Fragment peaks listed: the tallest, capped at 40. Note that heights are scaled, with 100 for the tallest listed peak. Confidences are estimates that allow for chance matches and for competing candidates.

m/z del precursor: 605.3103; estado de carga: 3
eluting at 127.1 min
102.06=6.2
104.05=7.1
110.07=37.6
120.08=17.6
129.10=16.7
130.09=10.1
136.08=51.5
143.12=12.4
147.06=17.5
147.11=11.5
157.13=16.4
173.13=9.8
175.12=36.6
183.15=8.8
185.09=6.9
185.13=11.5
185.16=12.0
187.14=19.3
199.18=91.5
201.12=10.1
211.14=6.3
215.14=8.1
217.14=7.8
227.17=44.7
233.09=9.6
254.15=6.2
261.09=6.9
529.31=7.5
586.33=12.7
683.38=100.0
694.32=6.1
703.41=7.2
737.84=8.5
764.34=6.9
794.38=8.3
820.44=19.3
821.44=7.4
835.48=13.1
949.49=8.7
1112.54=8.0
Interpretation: LLLSTC[Propionamide]YEHPGPASVR
Estimated probability: 75%
Runners-up: another sequence or form, 25%
Neutral mass: 1812.909 Da
Annotation: y1 175.12 | y5 529.31 | y6 586.33 | y7 683.38 | y8 820.44 | y9 949.49 | y10 1112.54 | y12(2+) 694.32 | y13(2+) 737.84 | y14(2+) 794.38 | b2 227.17 | a2 199.18 | int LS-CO 173.13 | int LS 201.12 | immonium E 102.06 | immonium H 110.07 | immonium Y 136.08

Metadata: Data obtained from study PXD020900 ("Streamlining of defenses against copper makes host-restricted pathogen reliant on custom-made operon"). Biological source: Bordetella bronchiseptica. Sample details: material: cells; medium: Stainer-Scholte medium. Digestion of the proteins employed trypsin. Source instrument: Q Exactive.